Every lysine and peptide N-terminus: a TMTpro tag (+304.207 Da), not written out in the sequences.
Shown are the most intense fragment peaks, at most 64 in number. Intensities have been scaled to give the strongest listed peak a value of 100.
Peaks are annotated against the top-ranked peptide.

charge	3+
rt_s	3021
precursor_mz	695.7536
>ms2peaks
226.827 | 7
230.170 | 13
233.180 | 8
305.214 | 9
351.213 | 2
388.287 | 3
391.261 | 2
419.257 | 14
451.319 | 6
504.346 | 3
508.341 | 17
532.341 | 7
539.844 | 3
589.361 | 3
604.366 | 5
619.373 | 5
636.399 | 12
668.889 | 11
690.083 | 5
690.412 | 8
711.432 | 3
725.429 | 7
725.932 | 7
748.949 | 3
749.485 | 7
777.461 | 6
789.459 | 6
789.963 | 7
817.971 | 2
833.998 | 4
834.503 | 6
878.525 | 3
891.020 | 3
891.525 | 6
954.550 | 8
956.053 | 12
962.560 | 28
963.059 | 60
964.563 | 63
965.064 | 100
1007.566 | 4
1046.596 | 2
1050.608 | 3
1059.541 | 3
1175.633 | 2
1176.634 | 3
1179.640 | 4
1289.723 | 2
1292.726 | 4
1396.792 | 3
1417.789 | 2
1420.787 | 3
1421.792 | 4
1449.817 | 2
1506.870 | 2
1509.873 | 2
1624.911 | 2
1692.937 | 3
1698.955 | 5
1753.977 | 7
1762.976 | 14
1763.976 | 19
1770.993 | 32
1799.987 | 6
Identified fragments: y1+ +K = 451.319, y2+ +G = 508.341, y3+ +Q = 636.399, y4+ +I = 749.485, y5+ +E = 878.525, y6+ +E = 1007.566, y8++ +GK = 748.949, y9++ +G = 777.461, y10++ +L = 833.998, b1+ +N = 419.257, b2+ +L = 532.341, b3+ +G = 589.361, b5++ +GK = 539.844, b6++ +E = 604.366, b7++ +E = 668.889, b8++ +I = 725.429, b9++ +Q = 789.459, b10++ +G = 817.971, y3-NH3+ = 619.373, y7-H2O++ = 711.432, a1+ = 391.261, a2+ = 504.346, parent-NH3+++ = 690.083, cleaved tag = 305.214, parent-NH3+++ isotope = 690.412, b8++ isotope = 725.932, b9++ isotope = 789.963, y10++ isotope = 834.503
Match: NLGGKEEIQGK
Conf.: 0.99
Modifications: only the fixed ones
Chemical formula: C73[13C]21H160N18[15N]6O27
Theoretical neutral mass: 2084.2411 Da
Mass error: -1.0 ppm
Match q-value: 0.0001
Observed mass: 2084.239 Da

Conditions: The biological material was derived from Bdellovibrio bacteriovorus HD100. The sample: strain: HD100 and K-12 MG1655; material: cell pellet; genotype: wild type; medium: Ca/HEPES buffer. enzyme=trypsin. For these measurements the instrument was Orbitrap Fusion Lumos.